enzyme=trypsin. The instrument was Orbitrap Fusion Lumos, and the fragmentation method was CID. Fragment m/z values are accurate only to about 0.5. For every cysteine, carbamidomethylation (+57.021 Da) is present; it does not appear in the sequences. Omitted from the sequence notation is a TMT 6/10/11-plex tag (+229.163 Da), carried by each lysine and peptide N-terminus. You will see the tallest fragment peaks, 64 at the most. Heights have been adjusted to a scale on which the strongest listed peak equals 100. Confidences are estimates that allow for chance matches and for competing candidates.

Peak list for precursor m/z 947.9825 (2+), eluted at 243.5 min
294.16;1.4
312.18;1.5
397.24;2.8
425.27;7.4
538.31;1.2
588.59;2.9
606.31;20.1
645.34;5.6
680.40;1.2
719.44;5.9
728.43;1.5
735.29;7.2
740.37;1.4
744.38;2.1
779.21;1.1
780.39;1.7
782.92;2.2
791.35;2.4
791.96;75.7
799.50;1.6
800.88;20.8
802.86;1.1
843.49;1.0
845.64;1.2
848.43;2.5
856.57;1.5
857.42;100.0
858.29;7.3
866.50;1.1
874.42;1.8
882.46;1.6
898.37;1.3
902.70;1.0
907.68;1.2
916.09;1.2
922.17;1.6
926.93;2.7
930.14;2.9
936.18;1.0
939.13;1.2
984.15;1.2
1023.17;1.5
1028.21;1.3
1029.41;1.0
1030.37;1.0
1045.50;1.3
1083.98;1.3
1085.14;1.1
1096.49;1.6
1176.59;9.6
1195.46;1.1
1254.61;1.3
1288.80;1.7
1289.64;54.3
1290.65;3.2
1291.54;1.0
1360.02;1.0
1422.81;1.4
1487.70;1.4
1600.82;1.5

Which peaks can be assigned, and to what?
y5: 606.31
y6: 719.44
b9: 1176.59
b10: 1289.64
y7-H2O: 848.43
b10 13C: 1290.65

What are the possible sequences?
1) NEPASADDFLPTLIY, secure, 99%

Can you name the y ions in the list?
y5 and y6.